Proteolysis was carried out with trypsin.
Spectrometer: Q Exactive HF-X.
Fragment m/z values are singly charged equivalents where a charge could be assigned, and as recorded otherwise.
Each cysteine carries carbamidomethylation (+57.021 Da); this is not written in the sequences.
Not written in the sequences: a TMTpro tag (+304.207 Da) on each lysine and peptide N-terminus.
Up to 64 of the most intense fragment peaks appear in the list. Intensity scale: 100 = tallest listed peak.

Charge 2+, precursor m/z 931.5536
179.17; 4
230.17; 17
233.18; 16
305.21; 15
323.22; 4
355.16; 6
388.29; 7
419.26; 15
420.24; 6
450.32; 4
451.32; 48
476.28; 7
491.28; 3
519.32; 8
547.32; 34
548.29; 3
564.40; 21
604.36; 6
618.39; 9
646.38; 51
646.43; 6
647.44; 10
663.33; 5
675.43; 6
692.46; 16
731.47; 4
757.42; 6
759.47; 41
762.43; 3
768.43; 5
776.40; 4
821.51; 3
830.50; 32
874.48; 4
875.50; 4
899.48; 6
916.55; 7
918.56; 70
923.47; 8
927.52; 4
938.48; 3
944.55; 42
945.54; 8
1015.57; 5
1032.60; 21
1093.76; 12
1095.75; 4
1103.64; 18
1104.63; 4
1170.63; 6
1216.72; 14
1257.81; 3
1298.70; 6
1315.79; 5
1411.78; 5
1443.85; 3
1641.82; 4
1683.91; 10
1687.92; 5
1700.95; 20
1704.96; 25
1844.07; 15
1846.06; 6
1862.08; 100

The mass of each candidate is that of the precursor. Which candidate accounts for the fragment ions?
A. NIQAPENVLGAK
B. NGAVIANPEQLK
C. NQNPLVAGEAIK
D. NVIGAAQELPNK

Option: B; peptide: NGAVIANPEQLK.

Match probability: 99%
Fragment annotation: 305.21 intact tag, 355.16 int PEQ, 419.26 b1, 451.32 y1, 476.28 b2, 519.32 a3, 547.32 b3, 564.40 y2, 618.39 a4, 646.38 b4, 675.43 y3-NH3, 692.46 y3, 731.47 a5, 759.47 b5, 821.51 y4, 830.50 b6, 916.55 a7, 918.56 y5, 927.52 b7-NH3, 944.55 b7, 1015.57 y6-NH3, 1032.60 y6, 1103.64 y7, 1216.72 y8, 1298.70 b10, 1315.79 y9, 1411.78 b11, 1443.85 y11